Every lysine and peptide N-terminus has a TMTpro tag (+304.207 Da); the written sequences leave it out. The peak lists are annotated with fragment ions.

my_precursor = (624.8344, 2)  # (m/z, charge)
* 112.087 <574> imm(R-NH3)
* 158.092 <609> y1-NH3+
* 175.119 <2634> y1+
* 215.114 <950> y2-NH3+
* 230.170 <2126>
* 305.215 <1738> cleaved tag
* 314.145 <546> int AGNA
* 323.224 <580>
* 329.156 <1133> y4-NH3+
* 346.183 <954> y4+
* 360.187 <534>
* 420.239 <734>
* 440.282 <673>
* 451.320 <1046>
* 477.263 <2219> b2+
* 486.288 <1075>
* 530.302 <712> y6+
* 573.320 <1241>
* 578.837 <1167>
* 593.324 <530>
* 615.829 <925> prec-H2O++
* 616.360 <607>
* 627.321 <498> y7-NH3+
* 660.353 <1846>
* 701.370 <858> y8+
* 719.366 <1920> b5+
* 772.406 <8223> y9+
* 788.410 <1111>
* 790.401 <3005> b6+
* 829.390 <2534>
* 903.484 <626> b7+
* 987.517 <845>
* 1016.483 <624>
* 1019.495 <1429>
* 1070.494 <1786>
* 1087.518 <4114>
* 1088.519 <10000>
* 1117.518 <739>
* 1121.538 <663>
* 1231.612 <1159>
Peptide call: GDAGNAIGGGR [99%]
Modified residues: only the fixed ones
Chemical formula: C44[13C]7H86N16[15N]2O18
Calculated monoisotopic mass: 1247.6543 Da
Mass error: -0.0 ppm
Matched intensity: 43%
Bond coverage: 6 of 10
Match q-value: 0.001
Observed mass: 1247.654 Da

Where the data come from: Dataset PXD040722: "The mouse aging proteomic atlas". Sample origin: Mus musculus. The sample: strain: C57BL/6J; genotype: wild type; mixed in run: ages 6, 15, 24 and 30 months. The digestion used trypsin. Source instrument: Orbitrap Fusion Lumos.